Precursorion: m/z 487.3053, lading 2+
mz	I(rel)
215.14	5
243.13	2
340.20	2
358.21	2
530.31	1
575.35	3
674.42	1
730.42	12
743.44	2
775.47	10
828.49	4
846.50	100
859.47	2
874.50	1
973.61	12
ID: VVLSLVSTR
Conf.: highly likely
Theoretical neutral mass: 972.5968 Da; Matched intensity: 15%; Protein: Receptor-type tyrosine-protein phosphatase zeta (Ptprz1, B9EKR1); Precursor neutral mass: 972.596 Da; Stretches of unproven order: L3-S4, L5-R9
Annotation: 575.35 = y5, 775.47 = y7, 973.61 = p

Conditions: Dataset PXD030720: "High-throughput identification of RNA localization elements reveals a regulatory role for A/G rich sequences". This sample is of Mus musculus origin. Recorded for this sample: material: RNA pull-down eluate from differentiated neuronal cell lysate; extract: desthiobiotinylated RNA affinity purification. Proteins were cut into peptides with trypsin. Instrument = Q Exactive HF. Charge deconvolution was applied to those fragments whose charge was readable.